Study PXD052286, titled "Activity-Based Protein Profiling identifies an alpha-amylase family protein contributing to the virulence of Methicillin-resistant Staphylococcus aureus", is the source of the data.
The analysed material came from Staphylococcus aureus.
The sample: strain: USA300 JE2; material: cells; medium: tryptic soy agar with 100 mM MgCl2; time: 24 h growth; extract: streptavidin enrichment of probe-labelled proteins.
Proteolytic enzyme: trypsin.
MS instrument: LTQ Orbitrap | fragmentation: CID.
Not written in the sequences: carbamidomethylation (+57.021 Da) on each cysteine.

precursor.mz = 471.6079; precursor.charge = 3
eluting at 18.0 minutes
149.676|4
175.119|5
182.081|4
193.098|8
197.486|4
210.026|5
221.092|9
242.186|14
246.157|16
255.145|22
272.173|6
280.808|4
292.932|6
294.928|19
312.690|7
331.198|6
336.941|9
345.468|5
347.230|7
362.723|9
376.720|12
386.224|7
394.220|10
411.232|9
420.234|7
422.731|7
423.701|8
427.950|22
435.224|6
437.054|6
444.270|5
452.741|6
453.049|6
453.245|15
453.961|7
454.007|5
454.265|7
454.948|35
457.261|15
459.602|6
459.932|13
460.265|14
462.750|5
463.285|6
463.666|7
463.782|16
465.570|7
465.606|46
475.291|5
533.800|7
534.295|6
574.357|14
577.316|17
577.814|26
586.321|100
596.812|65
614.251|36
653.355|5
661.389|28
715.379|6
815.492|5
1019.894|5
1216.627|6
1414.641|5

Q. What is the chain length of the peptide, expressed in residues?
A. 13 residues.

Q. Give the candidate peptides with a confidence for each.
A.
* IKPAVDQSVQSLK (0.99)

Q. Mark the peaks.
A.
347.23	y3
475.29	y4
574.36	y5
661.39	y6
331.20	y6++
452.74	y8++
586.32	y11++
242.19	b2
312.69	b6++
376.72	b7++
420.23	b8++
533.80	b10++
577.32	b11++
386.22	y7-H2O++
411.23	b8-H2O++
465.61	parent-H2O+++